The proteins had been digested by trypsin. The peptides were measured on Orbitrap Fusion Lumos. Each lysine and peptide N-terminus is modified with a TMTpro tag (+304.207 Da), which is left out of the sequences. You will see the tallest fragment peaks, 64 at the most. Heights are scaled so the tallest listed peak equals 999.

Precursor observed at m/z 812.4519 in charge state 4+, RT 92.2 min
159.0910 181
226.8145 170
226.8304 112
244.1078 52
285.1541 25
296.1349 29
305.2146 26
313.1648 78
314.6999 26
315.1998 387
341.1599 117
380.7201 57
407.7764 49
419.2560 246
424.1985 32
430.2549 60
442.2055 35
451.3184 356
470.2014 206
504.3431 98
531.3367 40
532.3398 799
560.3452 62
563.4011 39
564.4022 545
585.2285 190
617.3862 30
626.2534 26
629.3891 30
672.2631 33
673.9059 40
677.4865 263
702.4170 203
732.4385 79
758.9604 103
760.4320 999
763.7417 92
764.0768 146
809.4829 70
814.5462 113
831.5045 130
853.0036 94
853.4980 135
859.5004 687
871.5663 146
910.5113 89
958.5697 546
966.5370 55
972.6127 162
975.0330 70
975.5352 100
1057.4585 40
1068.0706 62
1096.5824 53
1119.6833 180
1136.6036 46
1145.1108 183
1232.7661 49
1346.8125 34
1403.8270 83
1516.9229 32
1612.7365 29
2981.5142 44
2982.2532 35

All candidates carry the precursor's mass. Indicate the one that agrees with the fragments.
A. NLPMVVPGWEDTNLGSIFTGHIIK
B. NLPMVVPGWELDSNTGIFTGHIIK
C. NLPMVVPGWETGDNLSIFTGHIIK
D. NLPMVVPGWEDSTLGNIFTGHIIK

D = NLPMVVPGWEDSTLGNIFTGHIIK. How many b and y ions match? 23 for A, 22 for B, 22 for C and 30 for D.

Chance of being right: 99%
Ion assignments:
760.4320: b4
532.3398: b2
859.5004: b5
958.5697: b6
564.4022: y2
451.3184: y1
677.4865: y3
419.2560: b1
470.2014: int. PGWE
702.4170: y10 2+
585.2285: int. PGWED
1145.1108: y18 2+
159.0910: imm W
1119.6833: y7
972.6127: y6
764.0768: y18 3+ iso1
871.5663: y5
853.4980: y13 2+ iso1
831.5045: a5
341.1599: int. PGW
814.5462: y4
758.9604: y11 2+
975.5352: y15 2+ iso1
504.3431: a2
853.0036: y13 2+
763.7417: y18 3+
910.5113: y14 2+
1403.8270: y10
732.4385: a4
809.4829: y12 2+
975.0330: y15 2+
1068.0706: y16 2+
560.3452: y7 2+
1096.5824: y17 2+
244.1078: int. GW
407.7764: y4 2+
1232.7661: y8
1136.6036: y18-NH3 2+
673.9059: y9 2+
1346.8125: y9
672.2631: int. PGWEDS
1516.9229: y11
629.3891: b3
296.1349: int. TGH
305.2146: intact tag
285.1541: int. LGN